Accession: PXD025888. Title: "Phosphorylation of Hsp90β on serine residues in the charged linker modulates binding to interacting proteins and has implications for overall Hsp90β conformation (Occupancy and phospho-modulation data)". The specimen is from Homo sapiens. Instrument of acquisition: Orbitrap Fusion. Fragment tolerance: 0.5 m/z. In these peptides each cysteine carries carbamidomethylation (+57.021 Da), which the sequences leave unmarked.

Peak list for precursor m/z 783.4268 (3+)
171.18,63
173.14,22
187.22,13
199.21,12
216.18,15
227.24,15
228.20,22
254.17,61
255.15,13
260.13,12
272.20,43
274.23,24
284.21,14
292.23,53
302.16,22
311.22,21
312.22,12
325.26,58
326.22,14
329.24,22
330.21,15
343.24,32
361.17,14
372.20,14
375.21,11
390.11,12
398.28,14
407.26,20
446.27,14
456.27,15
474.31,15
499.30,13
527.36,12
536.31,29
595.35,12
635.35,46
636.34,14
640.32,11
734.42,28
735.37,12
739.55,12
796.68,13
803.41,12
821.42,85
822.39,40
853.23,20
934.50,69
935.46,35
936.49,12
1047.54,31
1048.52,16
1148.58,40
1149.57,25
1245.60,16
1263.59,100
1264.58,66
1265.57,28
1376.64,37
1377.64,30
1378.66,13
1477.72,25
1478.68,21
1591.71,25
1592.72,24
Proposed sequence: AVTAMGILNTIDTLLSVVEDHK(+8) (confident, 99%)
Modifications: a heavy SILAC label on K22 | Elemental formula: C96[13C]6H174N24[15N]2O34S | Monoisotopic mass: 2347.2548 Da | Precursor error: +1.6 ppm | Bonds covered: 18 of 21 | Stretches of unproven order: A1-V2, G6-I7, H21-K22
Peak identities: 1263.59 y11 | 821.42 y7 | 934.50 y8 | 1264.58 y11 iso1 | 171.18 b2 | 254.17 b3-H2O | 325.26 b4-H2O | 292.23 y2 | 635.35 y5 | 272.20 b3 | 1148.58 y10 | 822.39 y7 iso1 | 1376.64 y12 | 935.46 y8 iso1 | 343.24 b4 | 1047.54 y9 | 1377.64 y12 iso1 | 536.31 y4 | 734.42 y6 | 1477.72 y13 | 1591.71 y14 | 1149.57 y10 iso1 | 1592.72 y14 iso1 | 274.23 y2-H2O | 1478.68 y13 iso1 | 853.23 y15++ | 407.26 y3 | 1048.52 y9 iso1 | 474.31 b5 | 456.27 b5-H2O | 636.34 y5 iso1 | 446.27 a5 | 796.68 y14++ | 739.55 y13++ | 735.37 y6 iso1 | 390.11 y3-NH3 | 803.41 y7-H2O